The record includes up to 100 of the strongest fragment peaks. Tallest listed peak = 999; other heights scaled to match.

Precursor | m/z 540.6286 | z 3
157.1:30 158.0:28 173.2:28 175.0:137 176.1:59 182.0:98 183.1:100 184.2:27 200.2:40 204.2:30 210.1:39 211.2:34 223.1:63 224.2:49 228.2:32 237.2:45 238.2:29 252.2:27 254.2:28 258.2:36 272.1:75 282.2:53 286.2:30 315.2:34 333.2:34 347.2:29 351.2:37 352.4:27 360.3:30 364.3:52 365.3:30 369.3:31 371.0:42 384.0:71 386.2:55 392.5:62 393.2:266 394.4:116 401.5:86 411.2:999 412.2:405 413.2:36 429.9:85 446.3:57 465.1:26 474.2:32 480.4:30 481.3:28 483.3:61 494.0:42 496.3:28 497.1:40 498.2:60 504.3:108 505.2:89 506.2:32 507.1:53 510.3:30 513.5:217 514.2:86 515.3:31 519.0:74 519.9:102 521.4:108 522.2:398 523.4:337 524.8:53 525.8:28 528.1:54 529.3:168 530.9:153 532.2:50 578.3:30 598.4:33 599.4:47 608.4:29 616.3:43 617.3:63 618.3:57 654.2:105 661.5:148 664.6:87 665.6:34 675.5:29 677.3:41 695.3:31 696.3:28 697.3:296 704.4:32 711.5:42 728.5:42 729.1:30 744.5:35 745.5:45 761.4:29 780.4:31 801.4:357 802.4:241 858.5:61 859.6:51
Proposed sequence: QVASM(ox)TKPTTIIE(cam)K, 55%; or QVASM(ox)TKPTTIIEK(cam), 15%; or other, 30%
Positional isomers that this scan does not fully resolve.
Ion assignments under the best match:
b(2) 228.2
y(2) 333.2
b(4) 386.2
y(7)^2 429.9
y(3) 446.3
b(10)-H2O^2 522.2
y(11)^2 661.5
y(12)^2 697.3
y(6) 761.4
y(7) 858.5

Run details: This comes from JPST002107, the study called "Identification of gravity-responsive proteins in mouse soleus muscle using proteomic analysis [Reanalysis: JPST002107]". Organism: Mus musculus. Sample conditions: strain: C57BL/6J; material: soleus muscle; treatment: spaceflight. Enzyme: trypsin. MS/MS acquired on LTQ Orbitrap Elite. MS2 resolution: low (0.5 m/z tolerance).